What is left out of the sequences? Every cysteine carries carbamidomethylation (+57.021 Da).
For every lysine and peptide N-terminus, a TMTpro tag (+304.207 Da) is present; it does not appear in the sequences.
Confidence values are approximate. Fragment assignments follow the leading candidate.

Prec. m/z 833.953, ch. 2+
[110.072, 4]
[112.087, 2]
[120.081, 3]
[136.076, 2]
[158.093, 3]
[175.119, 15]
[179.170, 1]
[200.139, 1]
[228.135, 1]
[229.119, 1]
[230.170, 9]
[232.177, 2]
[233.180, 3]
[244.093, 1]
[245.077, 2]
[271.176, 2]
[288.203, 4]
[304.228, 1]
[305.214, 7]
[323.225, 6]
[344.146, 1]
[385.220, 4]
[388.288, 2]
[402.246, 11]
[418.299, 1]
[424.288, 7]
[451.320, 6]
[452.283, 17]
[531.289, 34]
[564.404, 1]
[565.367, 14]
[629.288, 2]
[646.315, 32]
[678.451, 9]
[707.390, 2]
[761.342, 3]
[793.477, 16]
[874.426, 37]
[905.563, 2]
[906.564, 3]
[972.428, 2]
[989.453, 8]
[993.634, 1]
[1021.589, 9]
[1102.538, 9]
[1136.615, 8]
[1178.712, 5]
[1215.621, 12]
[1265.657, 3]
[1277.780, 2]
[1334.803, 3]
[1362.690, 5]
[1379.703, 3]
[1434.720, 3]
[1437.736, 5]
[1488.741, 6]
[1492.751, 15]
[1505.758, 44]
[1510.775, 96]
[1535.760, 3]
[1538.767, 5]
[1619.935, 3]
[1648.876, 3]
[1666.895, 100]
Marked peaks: 1666.895 (precursor), 874.426 (y7), 531.289 (y4), 646.315 (y5), 452.283 (b1), 793.477 (b4), 175.119 (y1), 565.367 (b2), 1215.621 (y10), 402.246 (y3), 1021.589 (b6), 678.451 (b3), 1102.538 (y9), 989.453 (y8), 1136.615 (b7), 305.214 (cleaved tag), 424.288 (a1), 288.203 (y2), 385.220 (y3-NH3), 1265.657 (b8), 1379.703 (b9), 120.081 (imm(F)), 761.342 (y6), 906.564 (b5), 158.093 (y1-NH3), 271.176 (y2-NH3), 112.087 (imm(R-NH3)), 972.428 (y8-NH3), 629.288 (y5-NH3), 245.077 (internal-DE), 200.139 (internal-NI-CO), 344.146 (internal-DLD), 228.135 (internal-NI), 244.093 (internal-EN), 229.119 (internal-ID)
Sequence: FLIDLDDENIR - almost certain, 99%
Modified residues: only the fixed ones
Theoretical neutral mass: 1665.8898 Da
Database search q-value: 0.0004
Protein's organism: Python bivittatus
Measured neutral mass: 1665.891 Da
Order taken from the database: none

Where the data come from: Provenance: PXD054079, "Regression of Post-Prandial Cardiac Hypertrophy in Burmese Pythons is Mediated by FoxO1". This sample is of Python bivittatus origin. Conditions of this sample: material: heart ventricle tissue; mixed: pooled feeding timepoints (TMT multiplex). For digestion, trypsin was used. Note that the instrument was Q Exactive HF-X. Fragments with a clear isotope pattern were recalculated as singly charged ions.